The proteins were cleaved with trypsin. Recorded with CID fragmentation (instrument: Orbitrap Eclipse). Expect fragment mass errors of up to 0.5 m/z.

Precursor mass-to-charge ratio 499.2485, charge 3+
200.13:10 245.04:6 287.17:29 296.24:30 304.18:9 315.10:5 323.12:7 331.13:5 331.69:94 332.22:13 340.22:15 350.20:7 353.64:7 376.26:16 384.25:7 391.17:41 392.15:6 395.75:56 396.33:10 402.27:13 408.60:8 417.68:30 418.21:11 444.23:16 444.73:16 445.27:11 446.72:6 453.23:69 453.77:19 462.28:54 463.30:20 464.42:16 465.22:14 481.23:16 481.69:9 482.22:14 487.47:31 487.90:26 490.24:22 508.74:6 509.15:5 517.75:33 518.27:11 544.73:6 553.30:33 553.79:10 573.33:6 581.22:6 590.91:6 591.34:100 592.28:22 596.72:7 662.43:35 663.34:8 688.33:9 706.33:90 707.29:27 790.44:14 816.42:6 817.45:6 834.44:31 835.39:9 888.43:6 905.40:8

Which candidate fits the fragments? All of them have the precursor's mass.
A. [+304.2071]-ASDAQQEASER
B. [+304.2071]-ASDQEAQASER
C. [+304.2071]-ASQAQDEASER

Answer: C
Matching the b and y ions to the spectrum gives 8 for A, 10 for B and 14 for C.

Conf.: very strong, 99%
Peaks accounted for:
304.18,y2
391.17,y3
462.28,y4
296.24,y5^2+
706.33,y6
353.64,y6^2+
834.44,y7
417.68,y7^2+
376.26,b1
662.43,b4
790.44,b5
395.75,b5^2+
553.30,b8^2+
688.33,y6-18
816.42,y7-18
287.17,y2-17 or y5-18^2+
453.23,y8^2+ or b6^2+
591.34,y5 or b3
905.40,y8 or b6
392.15,y3 13C
663.34,b4 13C
707.29,y6 13C
835.39,y7 13C